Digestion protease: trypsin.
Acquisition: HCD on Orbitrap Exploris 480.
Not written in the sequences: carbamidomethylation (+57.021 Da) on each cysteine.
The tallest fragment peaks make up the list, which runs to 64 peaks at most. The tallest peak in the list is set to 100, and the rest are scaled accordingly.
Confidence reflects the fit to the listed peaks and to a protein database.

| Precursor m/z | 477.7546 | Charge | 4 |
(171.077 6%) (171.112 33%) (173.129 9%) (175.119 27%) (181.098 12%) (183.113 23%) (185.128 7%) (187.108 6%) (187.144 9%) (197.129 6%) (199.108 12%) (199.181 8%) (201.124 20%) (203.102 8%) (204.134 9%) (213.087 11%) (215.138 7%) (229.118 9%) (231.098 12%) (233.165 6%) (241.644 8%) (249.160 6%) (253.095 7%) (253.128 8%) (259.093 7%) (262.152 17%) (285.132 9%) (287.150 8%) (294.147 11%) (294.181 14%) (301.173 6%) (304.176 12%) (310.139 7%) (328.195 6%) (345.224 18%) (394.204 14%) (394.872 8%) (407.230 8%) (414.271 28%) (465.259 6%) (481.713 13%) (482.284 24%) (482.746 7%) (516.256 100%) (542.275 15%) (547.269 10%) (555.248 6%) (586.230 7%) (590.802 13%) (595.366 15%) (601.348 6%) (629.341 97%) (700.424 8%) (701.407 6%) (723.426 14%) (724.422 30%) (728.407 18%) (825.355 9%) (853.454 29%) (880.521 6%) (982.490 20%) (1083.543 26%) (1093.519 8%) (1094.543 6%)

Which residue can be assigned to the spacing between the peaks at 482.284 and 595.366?
The step is 113.082; leucine or isoleucine (L/I) has residue mass 113.084 and matches it.

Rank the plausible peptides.
#1 FRPDLVPTEEELHAVR, 0.99

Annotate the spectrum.
171.112 → internal AV
175.119 → y1
181.098 → internal PT-H2O
197.129 → internal VP
199.108 → internal PT
201.124 → internal DL-CO
203.102 → internal TE-CO
213.087 → internal PD
229.118 → internal DL
231.098 → internal TE
241.644 → y4²⁺
259.093 → internal EE
287.150 → b2-NH3
304.176 → b2
328.195 → y3-NH3
345.224 → y3
394.204 → y10³⁺
465.259 → y4-NH3
482.284 → y4
482.746 → y8-H2O²⁺
516.256 → b4
542.275 → y9²⁺
590.802 → y10²⁺
595.366 → y5
601.348 → a5
629.341 → b5
728.407 → b6
853.454 → y7
982.490 → y8
1083.543 → y9

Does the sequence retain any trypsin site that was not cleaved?
None present.

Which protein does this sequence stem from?
Ferritin-like domain-containing protein (Rmet_0077, Q1LSB3), residues 91 to 106.

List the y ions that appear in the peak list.
y1, y3, y4, y5, y7, y8, y9 and y10.

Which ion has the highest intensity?
The annotation at m/z 516.256 is b4, which stands for the first 4 residues (FRPD), charge 1+.